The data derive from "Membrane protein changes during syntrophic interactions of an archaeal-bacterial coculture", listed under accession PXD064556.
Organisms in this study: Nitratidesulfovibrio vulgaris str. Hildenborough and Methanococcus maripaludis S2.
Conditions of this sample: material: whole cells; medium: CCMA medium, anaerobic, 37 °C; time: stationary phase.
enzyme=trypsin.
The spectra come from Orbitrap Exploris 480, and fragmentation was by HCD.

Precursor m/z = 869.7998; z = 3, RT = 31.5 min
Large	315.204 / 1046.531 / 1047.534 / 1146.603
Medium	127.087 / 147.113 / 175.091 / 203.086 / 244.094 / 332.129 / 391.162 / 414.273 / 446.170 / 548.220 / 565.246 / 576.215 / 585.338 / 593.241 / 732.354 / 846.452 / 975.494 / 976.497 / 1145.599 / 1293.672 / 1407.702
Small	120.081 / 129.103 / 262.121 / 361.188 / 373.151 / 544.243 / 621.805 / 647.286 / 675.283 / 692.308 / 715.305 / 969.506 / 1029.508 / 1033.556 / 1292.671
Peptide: DIEALKELTRPVPPGADSLDEVSR, probability 60%
Assigned peaks: 621.805 -> y(12) 2+, 969.506 -> y(18) 2+, 1033.556 -> y(19) 2+, 585.338 -> b(10) 2+
Probable co-eluting peptide: AMENFVAENFGNVPAK (2+, m/z 869.42): 147.113 -> y(1), 203.086 -> b(2), 315.204 -> y(3), 332.129 -> b(3), 414.273 -> y(4), 446.170 -> b(4), 593.241 -> b(5), 692.308 -> b(6), 846.452 -> y(8), 975.494 -> y(9), 1046.531 -> y(10), 1145.599 -> y(11), 1292.671 -> y(12)